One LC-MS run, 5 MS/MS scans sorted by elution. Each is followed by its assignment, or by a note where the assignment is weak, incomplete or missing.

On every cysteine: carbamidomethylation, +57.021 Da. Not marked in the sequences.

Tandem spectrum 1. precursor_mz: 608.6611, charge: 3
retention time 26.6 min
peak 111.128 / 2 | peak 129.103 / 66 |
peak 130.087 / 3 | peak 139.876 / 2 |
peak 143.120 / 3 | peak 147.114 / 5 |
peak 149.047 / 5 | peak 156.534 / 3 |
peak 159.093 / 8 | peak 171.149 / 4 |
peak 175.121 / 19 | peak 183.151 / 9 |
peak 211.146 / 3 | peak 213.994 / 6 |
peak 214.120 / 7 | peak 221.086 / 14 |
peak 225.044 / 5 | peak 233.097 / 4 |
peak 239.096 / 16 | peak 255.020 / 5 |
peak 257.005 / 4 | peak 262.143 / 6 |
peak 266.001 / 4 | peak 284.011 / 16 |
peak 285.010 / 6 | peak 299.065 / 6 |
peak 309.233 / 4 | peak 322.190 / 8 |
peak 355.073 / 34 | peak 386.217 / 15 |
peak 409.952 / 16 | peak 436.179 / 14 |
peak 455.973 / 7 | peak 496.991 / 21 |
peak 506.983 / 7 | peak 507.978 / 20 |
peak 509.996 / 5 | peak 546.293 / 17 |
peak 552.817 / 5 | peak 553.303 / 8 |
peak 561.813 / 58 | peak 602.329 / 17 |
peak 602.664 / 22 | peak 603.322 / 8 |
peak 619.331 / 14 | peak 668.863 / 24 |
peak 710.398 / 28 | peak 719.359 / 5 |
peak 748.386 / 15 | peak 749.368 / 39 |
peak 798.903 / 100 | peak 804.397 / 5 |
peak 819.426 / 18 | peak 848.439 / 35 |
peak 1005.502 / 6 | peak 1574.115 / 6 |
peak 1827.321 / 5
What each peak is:
  175.121 y1
  211.146 b2-17
  309.233 b3-18
  386.217 y3
  710.398 y6
  749.368 y12^2+
  798.903 y13^2+
  848.439 y14^2+
Best hit: KVVCVDQ[+0.9840]QRPNIPNR (uncertain); alternatively KVVCVDQQ[+0.9840]RPNIPNR (uncertain)
The doubt is over which residue is modified.
Protein: Activin receptor type-1 (ACVR1, Q04771); Protein's organism: Homo sapiens

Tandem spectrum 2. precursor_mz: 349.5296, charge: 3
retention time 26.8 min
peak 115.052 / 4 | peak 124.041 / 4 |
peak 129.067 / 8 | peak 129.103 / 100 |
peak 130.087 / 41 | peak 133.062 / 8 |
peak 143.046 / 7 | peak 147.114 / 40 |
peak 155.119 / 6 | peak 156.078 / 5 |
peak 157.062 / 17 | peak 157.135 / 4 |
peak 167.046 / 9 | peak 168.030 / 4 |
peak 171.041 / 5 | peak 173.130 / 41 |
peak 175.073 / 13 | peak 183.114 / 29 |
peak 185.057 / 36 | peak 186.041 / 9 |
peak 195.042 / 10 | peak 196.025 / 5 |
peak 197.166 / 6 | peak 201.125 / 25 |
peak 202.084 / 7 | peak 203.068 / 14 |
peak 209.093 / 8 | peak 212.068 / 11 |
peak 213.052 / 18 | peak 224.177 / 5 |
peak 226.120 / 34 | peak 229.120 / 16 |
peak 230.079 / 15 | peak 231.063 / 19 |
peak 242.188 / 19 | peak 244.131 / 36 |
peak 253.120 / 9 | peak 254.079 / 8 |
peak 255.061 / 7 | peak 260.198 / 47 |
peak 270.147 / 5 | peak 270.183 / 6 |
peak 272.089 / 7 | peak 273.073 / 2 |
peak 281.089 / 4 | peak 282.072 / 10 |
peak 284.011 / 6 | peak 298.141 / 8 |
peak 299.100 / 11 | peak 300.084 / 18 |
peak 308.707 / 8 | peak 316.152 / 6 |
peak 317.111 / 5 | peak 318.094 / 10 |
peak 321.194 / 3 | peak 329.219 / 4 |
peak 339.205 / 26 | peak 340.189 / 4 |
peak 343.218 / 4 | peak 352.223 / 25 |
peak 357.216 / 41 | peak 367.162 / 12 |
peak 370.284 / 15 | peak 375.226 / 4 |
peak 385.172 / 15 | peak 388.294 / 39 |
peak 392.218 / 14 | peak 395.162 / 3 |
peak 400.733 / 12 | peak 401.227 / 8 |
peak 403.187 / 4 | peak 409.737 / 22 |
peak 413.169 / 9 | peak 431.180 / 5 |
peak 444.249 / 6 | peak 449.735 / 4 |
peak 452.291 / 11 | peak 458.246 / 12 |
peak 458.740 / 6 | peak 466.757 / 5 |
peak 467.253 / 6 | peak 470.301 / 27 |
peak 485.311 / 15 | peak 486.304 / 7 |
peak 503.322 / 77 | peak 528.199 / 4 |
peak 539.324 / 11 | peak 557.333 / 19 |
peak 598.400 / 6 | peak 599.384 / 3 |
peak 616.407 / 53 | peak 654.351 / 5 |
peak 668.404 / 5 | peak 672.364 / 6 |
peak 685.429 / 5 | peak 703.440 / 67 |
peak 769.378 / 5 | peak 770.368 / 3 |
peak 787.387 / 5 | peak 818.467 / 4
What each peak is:
  129.103 y1-18
  130.087 y1-17
  147.114 y1
  201.125 a2
  229.120 b2
  242.188 y2-18
  260.198 y2
  300.084 DN[+0.9840]S-18 internal
  308.707 y5^2+
  316.152 a3
  318.094 DN[+0.9840]S internal
  343.218 y6-18^2+
  352.223 y6^2+
  357.216 LDK internal
  370.284 y3-18
  388.294 y3
  400.733 y7-18^2+
  401.227 y7-17^2+
  403.187 a4
  409.737 y7^2+
  413.169 b4-18
  431.180 b4
  444.249 SLDK internal
  458.246 y8-18^2+
  458.740 y8-17^2+
  467.253 y8^2+
  470.301 LDKL internal
  485.311 y4-18
  503.322 y4
  598.400 y5-18
  599.384 y5-17
  616.407 y5
  685.429 y6-18
  703.440 y6
  769.378 b7-18
  770.368 b7-17
  787.387 b7
  818.467 y7
Best hit: IDN[+0.9840]SLDKLK (probable)
Modifications: deamidation on N3; Intensity explained: 56%; Protein: Activin receptor type-1 (ACVR1, Q04771); Protein's organism: Homo sapiens

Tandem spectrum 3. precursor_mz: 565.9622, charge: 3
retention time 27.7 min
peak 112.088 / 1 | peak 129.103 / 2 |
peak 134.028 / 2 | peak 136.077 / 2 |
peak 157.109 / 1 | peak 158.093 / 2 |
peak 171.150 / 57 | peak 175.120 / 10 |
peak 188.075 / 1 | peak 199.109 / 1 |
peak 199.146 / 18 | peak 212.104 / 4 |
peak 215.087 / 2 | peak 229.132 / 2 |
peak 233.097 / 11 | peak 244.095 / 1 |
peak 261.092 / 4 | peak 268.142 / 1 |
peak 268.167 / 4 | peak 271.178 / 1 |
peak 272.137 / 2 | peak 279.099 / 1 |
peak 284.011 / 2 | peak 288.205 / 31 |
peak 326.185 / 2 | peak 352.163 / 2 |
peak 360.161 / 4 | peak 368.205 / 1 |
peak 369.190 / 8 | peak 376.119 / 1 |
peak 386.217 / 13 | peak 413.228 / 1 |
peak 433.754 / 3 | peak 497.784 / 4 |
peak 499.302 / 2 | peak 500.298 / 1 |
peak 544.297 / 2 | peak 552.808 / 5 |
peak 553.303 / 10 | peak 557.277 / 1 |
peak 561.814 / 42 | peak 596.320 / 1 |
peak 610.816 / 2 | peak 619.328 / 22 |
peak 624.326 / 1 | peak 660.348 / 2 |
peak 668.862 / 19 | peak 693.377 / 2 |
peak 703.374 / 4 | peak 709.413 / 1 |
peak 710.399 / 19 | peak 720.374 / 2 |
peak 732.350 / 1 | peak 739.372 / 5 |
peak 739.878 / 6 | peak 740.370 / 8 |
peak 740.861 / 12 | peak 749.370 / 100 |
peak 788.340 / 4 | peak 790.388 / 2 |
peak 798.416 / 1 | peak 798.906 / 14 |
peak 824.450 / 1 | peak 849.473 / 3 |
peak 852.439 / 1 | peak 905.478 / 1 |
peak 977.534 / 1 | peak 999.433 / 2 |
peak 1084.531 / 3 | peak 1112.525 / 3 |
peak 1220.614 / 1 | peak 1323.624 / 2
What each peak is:
  112.088 imm R-17
  157.109 y1-18
  158.093 y1-17
  171.150 a2
  175.120 y1
  199.146 b2
  212.104 PN internal
  244.095 DQ internal
  272.137 y2-17
  368.205 y3-18
  369.190 y3-17
  386.217 y3
  413.228 QQR internal
  433.754 y7^2+
  497.784 y8^2+
  499.302 y4
  553.303 y9-17^2+
  561.814 y9^2+
  596.320 y5-17
  610.816 y10-17^2+
  619.328 y10^2+
  660.348 y11-17^2+
  668.862 y11^2+
  693.377 y6-17
  710.399 y6
  739.878 y12-18^2+
  740.370 y12-17^2+
  798.416 y13^2+
  849.473 y7-17
  977.534 y8-17
  1220.614 y10-17
Best hit: VVCVDQQRPNIPNR as its M+1 isotope (favoured); alternatively VVCVDQ[+0.9840]QRPNIPNR (outside chance)
A deamidated peptide is hard to tell from a heavier isotope of the unmodified one.
Protein: Activin receptor type-1 (ACVR1, Q04771); Protein's organism: Homo sapiens

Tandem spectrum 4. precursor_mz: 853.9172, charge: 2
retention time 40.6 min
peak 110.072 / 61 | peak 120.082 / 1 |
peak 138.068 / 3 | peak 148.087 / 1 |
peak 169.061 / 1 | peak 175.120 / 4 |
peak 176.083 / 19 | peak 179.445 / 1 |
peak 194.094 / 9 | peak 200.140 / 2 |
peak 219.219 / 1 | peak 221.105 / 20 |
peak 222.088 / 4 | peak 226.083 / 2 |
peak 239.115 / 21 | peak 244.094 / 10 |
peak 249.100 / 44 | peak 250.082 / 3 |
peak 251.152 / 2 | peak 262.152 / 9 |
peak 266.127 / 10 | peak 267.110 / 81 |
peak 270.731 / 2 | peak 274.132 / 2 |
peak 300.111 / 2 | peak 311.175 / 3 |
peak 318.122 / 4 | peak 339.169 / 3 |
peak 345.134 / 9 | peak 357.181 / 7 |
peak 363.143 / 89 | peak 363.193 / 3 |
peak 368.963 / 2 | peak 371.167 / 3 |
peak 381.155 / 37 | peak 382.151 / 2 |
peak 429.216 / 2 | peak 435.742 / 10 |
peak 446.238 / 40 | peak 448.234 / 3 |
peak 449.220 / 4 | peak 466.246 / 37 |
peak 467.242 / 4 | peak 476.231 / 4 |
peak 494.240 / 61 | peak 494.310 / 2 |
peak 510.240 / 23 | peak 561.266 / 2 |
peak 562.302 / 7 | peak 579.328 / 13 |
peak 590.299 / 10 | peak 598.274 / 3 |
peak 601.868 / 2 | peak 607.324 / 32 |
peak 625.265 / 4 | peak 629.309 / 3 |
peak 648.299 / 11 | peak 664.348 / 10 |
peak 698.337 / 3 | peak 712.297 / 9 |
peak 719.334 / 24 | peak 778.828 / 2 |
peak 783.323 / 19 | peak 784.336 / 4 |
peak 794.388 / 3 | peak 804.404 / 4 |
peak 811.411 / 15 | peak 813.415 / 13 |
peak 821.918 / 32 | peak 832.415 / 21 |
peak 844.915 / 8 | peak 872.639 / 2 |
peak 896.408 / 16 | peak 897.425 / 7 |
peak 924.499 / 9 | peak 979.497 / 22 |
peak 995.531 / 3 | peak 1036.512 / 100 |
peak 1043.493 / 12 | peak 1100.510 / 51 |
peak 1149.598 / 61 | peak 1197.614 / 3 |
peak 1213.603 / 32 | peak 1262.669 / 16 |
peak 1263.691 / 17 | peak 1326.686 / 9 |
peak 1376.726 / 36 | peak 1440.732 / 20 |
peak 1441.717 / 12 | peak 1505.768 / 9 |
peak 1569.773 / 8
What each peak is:
  110.072 imm H
  120.082 imm F
  175.120 y1
  226.083 EN-18 internal
  239.115 a2
  244.094 EN internal
  249.100 b2-18
  262.152 y2
  267.110 b2
  339.169 ENI-18 internal
  357.181 ENI internal
  363.143 b3-18
  363.193 y3
  381.155 b3
  446.238 y4-64
  466.246 a4
  476.231 b4-18
  494.240 b4
  510.240 y4
  561.266 y5-64
  579.328 a5
  590.299 b5-17
  607.324 b5
  625.265 y5
  648.299 y6-64
  664.348 b6
  712.297 y6
  719.334 y7-64
  783.323 y7
  794.388 b7-17
  811.411 b7
  821.918 p-64^2+
  844.915 p-18^2+
  896.408 y8
  924.499 b8
  979.497 y9-64
  995.531 b9
  1036.512 y10-64
  1043.493 y9
  1100.510 y10
  1149.598 y11-64
  1197.614 b11
  1213.603 y11
  1326.686 y12
  1376.726 y13-64
  1440.732 y13
  1505.768 y14-64
  1569.773 y14
Best hit: HENILGFIASDM[+15.9949]TSR (secure)
Modifications: oxidation on M12; Intensity explained: 82%; Protein: Activin receptor type-1 (ACVR1, Q04771); Protein's organism: Homo sapiens

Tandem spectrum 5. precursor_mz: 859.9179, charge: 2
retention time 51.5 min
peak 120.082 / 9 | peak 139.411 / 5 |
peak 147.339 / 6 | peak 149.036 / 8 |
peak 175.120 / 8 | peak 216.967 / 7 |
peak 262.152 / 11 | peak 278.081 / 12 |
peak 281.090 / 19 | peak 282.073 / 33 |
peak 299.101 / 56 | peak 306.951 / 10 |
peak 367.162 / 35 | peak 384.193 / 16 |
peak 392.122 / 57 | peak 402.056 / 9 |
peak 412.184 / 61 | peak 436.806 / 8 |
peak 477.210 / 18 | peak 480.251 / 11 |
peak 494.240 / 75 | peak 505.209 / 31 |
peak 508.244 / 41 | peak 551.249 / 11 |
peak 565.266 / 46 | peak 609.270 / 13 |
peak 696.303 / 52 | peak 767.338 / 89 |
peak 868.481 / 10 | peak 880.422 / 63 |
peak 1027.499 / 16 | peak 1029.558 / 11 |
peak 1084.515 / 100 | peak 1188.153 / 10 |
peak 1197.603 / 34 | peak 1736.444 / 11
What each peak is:
  120.082 imm F
  175.120 y1
  262.152 y2
  392.122 b3-17
  477.210 y4-17
  494.240 y4
  505.209 b4-17
  609.270 y5
  696.303 y6
  767.338 y7
  880.422 y8
  1027.499 y9
  1084.515 y10
  1197.603 y11
Best hit: [+42.0106]-HDNILGFIASDMTSR (secure)
Modifications: acetylation on the N-terminus; Intensity explained: 57%; Protein: Activin receptor type-1-like (ACVRL1, P37023); Protein's organism: Homo sapiens

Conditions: The sample derives from Homo sapiens. The protein sample was treated with trypsin for digestion. Fragmentation was carried out by HCD.